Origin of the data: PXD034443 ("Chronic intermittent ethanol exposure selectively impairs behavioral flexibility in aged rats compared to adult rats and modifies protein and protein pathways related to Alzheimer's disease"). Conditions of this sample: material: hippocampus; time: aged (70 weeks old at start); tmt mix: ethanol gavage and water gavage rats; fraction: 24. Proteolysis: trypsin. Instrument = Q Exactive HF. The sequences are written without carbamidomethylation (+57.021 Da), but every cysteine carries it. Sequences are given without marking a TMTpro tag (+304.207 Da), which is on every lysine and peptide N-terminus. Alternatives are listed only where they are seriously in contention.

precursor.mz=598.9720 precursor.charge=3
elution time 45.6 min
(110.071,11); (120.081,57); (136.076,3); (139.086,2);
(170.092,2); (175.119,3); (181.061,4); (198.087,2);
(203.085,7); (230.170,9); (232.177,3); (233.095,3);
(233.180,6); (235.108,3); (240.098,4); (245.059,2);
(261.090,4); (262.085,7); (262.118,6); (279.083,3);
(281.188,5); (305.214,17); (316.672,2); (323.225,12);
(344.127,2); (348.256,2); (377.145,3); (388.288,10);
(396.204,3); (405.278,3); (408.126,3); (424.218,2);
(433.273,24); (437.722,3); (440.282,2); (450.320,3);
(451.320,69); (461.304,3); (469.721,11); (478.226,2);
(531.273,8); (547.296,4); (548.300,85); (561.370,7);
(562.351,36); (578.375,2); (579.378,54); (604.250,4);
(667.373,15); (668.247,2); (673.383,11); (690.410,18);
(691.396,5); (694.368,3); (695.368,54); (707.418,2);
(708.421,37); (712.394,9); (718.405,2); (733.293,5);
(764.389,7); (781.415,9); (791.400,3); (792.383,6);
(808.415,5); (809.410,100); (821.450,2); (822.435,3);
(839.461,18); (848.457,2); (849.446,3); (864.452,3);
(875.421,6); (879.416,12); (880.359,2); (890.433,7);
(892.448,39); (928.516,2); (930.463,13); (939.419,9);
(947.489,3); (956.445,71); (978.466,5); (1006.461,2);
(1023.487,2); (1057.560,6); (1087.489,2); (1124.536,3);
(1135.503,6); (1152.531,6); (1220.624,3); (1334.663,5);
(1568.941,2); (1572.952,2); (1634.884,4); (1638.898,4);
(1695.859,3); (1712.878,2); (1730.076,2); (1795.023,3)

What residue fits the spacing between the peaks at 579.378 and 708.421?
gap=129.043; residue=glutamate (E); residue mass=129.043

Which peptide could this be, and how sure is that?
QDFNM[Oxidation]MEQK, probability 99%

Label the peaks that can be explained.
120.081: imm(F); 233.095: int. ME-CO; 261.090: int. ME; 262.085: int. NM[Oxidation]; 262.118: int. FN; 279.083: int. M[Oxidation]M; 305.214: whole tag; 377.145: int. DFN; 405.278: a1+; 408.126: int. M[Oxidation]ME; 433.273: b1+; 451.320: y1+; 531.273: b2-NH3+; 548.300: b2+; 561.370: y2-H2O+; 562.351: y2-NH3+; 579.378: y2+; 667.373: a3+; 690.410: y3-H2O+; 691.396: y3-NH3+; 695.368: b3+; 708.421: y3+; 781.415: a4+; 791.400: b4-H2O+; 792.383: b4-NH3+; 809.410: b4+; 821.450: y4-H2O+; 822.435: y4-NH3+; 839.461: y4+; 892.448: b5-CH4SO+; 939.419: b5-NH3+; 956.445: b5+; 1023.487: b6-CH4SO+; 1087.489: b6+; 1152.531: b7-CH4SO+